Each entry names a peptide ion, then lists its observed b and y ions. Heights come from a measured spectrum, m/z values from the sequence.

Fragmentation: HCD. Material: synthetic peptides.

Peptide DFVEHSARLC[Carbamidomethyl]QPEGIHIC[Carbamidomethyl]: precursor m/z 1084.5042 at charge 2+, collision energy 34
mz 179.048; i 94; assignment y1
mz 263.103; i 66; assignment b2
mz 292.133; i 74; assignment y2
mz 362.171; i 20; assignment b3
mz 429.191; i 100; assignment y3
mz 491.214; i 6; assignment b4
mz 599.297; i 14; assignment y5
mz 608.282; i 13; assignment b10^2
mz 628.273; i 21; assignment b5
mz 672.312; i 67; assignment b11^2
mz 715.305; i 16; assignment b6
mz 728.340; i 6; assignment y6
mz 785.359; i 27; assignment b13^2
mz 813.870; i 75; assignment b14^2
mz 825.392; i 20; assignment y7
mz 870.412; i 16; assignment b15^2
mz 938.942; i 12; assignment b16^2
mz 942.443; i 17; assignment b8

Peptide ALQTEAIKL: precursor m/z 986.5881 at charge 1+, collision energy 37
mz 185.128; i 92; assignment b2
mz 260.197; i 100; assignment y2
mz 313.187; i 88; assignment b3
mz 414.235; i 38; assignment b4
mz 614.314; i 30; assignment b6

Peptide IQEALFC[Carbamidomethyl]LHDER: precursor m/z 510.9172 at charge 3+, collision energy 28
mz 175.119; i 12; assignment y1
mz 242.150; i 49; assignment b2
mz 304.162; i 36; assignment y2
mz 371.193; i 7; assignment b3
mz 415.185; i 9; assignment y6^2
mz 419.188; i 13; assignment y3
mz 488.719; i 42; assignment y7^2
mz 545.261; i 27; assignment y8^2
mz 556.247; i 25; assignment y4
mz 580.779; i 45; assignment y9^2
mz 645.301; i 100; assignment y10^2
mz 669.331; i 15; assignment y5
mz 709.330; i 27; assignment y11^2
mz 829.362; i 26; assignment y6
mz 976.431; i 18; assignment y7
mz 1089.515; i 6; assignment y8

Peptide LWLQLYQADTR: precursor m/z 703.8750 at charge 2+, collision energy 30
mz 175.119; i 3; assignment y1
mz 276.167; i 27; assignment y2
mz 300.171; i 100; assignment b2
mz 377.180; i 1; assignment y6^2
mz 391.194; i 6; assignment y3
mz 413.255; i 16; assignment b3
mz 433.722; i 1; assignment y7^2
mz 462.231; i 14; assignment y4
mz 497.751; i 2; assignment y8^2
mz 541.313; i 11; assignment b4
mz 554.293; i 4; assignment y9^2
mz 590.289; i 23; assignment y5
mz 647.333; i 3; assignment y10^2
mz 654.397; i 7; assignment b5
mz 753.353; i 72; assignment y6
mz 817.461; i 2; assignment b6
mz 866.437; i 67; assignment y7
mz 945.519; i 1; assignment b7
mz 994.495; i 71; assignment y8
mz 1107.579; i 90; assignment y9
mz 1293.659; i 3; assignment y10